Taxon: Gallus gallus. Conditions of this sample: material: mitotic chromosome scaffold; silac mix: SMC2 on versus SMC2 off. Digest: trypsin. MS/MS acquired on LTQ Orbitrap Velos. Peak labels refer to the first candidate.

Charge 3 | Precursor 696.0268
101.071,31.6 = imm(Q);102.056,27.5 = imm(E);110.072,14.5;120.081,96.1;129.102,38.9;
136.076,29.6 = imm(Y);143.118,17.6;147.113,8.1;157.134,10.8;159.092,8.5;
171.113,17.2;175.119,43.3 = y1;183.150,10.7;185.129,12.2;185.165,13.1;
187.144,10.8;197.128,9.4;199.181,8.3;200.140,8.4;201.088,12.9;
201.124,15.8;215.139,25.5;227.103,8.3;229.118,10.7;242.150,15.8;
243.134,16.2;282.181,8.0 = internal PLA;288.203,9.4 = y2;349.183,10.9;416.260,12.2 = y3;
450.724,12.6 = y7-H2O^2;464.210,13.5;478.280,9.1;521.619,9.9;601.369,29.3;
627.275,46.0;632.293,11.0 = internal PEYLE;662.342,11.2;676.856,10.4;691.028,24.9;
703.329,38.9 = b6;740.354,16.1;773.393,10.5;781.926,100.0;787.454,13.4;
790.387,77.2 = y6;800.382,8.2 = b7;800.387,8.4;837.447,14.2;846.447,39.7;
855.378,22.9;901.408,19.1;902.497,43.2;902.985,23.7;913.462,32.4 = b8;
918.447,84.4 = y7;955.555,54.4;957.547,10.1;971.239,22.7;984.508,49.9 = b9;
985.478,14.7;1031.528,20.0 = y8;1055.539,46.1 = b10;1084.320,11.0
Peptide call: APEYLEPLAALQENMQIR
Confidence: 98%
Modified residues: none
Elemental formula: C92H148N24O29S
Monoisotopic mass: 2085.0565 Da
Precursor error: +1.0 ppm
Bond coverage: 10 of 17
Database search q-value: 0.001
From protein: Breast cancer metastasis-suppressor 1-like protein (BRMS1L, Q5ZLL9)
Residues the ladder does not order: A1-E6, E13-M15